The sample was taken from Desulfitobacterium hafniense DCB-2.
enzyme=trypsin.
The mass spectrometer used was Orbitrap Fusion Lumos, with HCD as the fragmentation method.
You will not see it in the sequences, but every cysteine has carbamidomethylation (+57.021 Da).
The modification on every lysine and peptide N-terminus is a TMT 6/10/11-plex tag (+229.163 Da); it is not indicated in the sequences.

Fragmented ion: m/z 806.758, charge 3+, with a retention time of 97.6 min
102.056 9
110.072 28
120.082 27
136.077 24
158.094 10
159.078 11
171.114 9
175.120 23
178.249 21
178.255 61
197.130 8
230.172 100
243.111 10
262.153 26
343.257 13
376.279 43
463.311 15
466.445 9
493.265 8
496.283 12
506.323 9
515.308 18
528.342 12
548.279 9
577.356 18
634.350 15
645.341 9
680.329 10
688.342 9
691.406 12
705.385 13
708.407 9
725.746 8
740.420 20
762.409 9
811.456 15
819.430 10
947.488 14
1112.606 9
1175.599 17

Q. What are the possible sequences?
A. M[Oxidation]ISGAGGQLDFVDAAYNSK
How sure: very high, 98%

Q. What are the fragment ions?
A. y1 376.279; y2 463.311; y3 577.356; y4 740.420; y5 811.456; b4 634.350; b5 705.385; b6 762.409; b7 819.430; b8 947.488; b10 1175.599; int. GGQ 243.111; imm F 120.082; imm Y 136.077; whole tag 230.172

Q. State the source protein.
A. Probable butyrate:acetyl-CoA coenzyme A-transferase (Dhaf_4529, B8FWN2), residues 337 to 355.

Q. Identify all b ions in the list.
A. b4, b5, b6, b7, b8 and b10.

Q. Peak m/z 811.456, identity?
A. The ion y5 accounts for m/z 811.456: the last 5 residues (AYNSK), charge 1+.

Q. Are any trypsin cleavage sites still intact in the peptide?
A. It has none.